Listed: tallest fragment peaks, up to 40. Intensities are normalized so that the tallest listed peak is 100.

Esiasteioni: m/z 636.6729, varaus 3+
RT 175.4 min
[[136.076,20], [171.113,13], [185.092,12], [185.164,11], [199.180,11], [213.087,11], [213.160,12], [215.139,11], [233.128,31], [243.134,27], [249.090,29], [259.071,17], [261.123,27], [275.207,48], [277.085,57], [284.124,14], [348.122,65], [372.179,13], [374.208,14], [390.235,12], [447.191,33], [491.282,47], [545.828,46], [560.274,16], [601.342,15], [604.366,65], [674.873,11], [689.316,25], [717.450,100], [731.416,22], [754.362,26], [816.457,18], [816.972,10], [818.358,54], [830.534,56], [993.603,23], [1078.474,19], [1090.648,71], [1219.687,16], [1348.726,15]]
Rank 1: M[+15.9949]EAVLEEPYILLTDKK (high, 99%)
Chemical formula: C86H142N18O28S; Calculated monoisotopic mass: 1906.9962 Da; Mass error: +0.4 ppm; Intensity explained: 94%; Measured neutral mass: 1906.997 Da
Peak identities: imm Y 136.08 | int AV 171.11 | int VL-CO 185.16 | b2-CH4SO 213.09 | int VL 213.16 | int LT 215.14 | int PY-CO 233.13 | int LE 243.13 | a2 249.09 | int PY 261.12 | y2 275.21 | b2 277.09 | b3-CH4SO 284.12 | b3 348.12 | int LEE 372.18 | int PYI 374.21 | y3 390.24 | b4 447.19 | y4 491.28 | y9(2+) 545.83 | b5 560.27 | y10-H2O(2+) 601.34 | y5 604.37 | y11(2+) 674.87 | b6 689.32 | y6 717.45 | y12(2+) 731.42 | b7-CH4SO 754.36 | b7 818.36 | y7 830.53 | y8 993.60 | b9 1078.47 | y9 1090.65 | y10 1219.69 | y11 1348.73

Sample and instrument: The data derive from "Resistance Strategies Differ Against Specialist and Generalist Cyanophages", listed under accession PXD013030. Experimental condition: organism: Synechococcus; treatment: cyanophage infection. Proteolytic enzyme: trypsin. Acquired on Q Exactive with HCD.